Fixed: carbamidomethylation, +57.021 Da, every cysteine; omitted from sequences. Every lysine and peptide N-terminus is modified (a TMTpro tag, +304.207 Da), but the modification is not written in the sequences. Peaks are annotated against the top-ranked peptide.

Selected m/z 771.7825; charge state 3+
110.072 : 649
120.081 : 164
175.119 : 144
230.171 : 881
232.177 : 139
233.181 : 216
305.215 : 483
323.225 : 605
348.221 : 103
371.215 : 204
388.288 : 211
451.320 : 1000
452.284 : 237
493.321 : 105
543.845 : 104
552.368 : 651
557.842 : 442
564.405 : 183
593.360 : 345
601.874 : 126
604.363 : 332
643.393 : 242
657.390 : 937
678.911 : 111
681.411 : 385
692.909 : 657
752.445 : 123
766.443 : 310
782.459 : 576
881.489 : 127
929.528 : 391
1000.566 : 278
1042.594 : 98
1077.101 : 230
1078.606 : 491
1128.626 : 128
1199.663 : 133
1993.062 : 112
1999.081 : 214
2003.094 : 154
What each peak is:
mz,ion
120.08,imm. F
305.22,cleaved tag
451.32,y1+
452.28,b1+
493.32,b3++
552.37,y2+
557.84,b4++
593.36,b5++
657.39,b6++
681.41,y3+
692.91,b7++
766.44,b8++
782.46,y4+
881.49,b10++
929.53,y5+
1000.57,y6+
1128.63,y7+
1199.66,y8+
Peptide call: FKTEAQAFTETK
Chance of being right: 99%
Modified residues: only the fixed ones
Monoisotopic mass: 2312.3198 Da
Protein match: NACHT, LRR and PYD domains-containing protein 2 (NLRP2, Q9NX02)
Taxon: Homo sapiens
Stretches of unproven order: K2-T3

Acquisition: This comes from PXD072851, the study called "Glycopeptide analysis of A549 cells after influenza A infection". Recorded for this sample: organism: Homo sapiens; influenza A virus; strain: A549; material: cells; fraction: F13. The protein sample was treated with trypsin for digestion. The experiment used HCD for fragmentation.